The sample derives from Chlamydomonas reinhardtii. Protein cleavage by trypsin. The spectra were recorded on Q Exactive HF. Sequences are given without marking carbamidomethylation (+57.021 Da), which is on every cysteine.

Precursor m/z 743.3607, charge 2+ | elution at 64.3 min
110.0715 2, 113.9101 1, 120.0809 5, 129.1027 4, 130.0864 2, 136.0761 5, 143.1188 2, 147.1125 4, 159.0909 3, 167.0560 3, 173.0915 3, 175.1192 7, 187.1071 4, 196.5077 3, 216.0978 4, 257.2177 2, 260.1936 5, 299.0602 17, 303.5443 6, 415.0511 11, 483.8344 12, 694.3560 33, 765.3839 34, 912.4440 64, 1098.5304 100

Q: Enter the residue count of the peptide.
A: The peptide is 13 residues long.

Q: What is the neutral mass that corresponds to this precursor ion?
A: Computed: 1484.707 Da. Method: (m/z − 1.00728) × 2.

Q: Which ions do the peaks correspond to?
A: [(175.12, "y1 +R"), (694.36, "y6"), (765.38, "y7 +A"), (912.44, "y8 +F"), (1098.53, "y9 +W"), (173.09, "b2 +AT"), (187.11, "internal SV"), (216.10, "internal SQ"), (120.08, "imm(F)"), (159.09, "imm(W)")]

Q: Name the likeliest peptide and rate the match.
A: ATSQWFASVEGFR
Confidence: 0.99
Alternatives: none in contention

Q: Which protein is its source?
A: isoleucine--tRNA ligase (CHLRE_16g689871v5, A0A2K3CW82), residues 517 to 529.

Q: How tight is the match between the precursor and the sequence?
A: Calc. m/z 743.3597, error +1.4 ppm.

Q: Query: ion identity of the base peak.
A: The annotation at m/z 1098.5304 is y9, which stands for the last 9 residues (WFASVEGFR), charge 1+.